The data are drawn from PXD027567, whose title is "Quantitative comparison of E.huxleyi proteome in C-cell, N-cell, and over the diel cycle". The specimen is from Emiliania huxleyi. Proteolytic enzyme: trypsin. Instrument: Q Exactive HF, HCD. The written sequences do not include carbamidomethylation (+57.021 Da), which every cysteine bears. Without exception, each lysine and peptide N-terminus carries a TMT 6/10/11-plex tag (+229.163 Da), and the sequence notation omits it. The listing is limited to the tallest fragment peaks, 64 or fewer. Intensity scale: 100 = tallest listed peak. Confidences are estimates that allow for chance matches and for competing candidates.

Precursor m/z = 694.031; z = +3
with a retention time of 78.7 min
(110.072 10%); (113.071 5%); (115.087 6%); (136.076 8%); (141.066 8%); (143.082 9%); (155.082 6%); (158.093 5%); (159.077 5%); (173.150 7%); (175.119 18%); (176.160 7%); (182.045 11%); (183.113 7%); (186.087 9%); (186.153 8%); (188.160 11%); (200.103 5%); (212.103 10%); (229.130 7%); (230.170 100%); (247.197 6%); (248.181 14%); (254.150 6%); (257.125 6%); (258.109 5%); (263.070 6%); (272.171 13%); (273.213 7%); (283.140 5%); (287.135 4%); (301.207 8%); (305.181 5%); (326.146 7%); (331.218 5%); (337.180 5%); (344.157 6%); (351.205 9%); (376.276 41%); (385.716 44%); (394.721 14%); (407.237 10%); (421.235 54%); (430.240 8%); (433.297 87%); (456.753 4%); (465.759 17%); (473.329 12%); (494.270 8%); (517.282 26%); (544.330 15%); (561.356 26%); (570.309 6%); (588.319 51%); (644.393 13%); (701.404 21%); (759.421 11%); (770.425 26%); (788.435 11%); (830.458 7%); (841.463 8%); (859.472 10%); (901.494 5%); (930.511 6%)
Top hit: TGEALSAAGGAAADM[Oxidation]QGK
How sure: 99%
Alternative assignments: n/a
Formula: C80[13C]8H148N22[15N]2O31S
Matched intensity: 55%
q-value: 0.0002
Precursor neutral mass: 2079.071 Da
Order not fixed by the main ion series: G2-E3, G9-M15
Identified fragments: 230.17 (cleaved tag); 433.30 (y2); 588.32 (b4); 376.28 (y1); 770.43 (b6-18); 517.28 (b3); 561.36 (y3); 701.40 (b5); 544.33 (y3-17); 644.39 (y4-64); 788.44 (b6); 759.42 (y5-64); 859.47 (b7); 186.09 (int(AGG)); 841.46 (b7-18); 830.46 (y6-64); 930.51 (b8); 570.31 (b4-18); 257.13 (int(AAGG)); 901.49 (y7-64); 200.10 (int(AAG)); 331.22 (b1); 258.11 (int(GEA)); 287.14 (int(SAAG))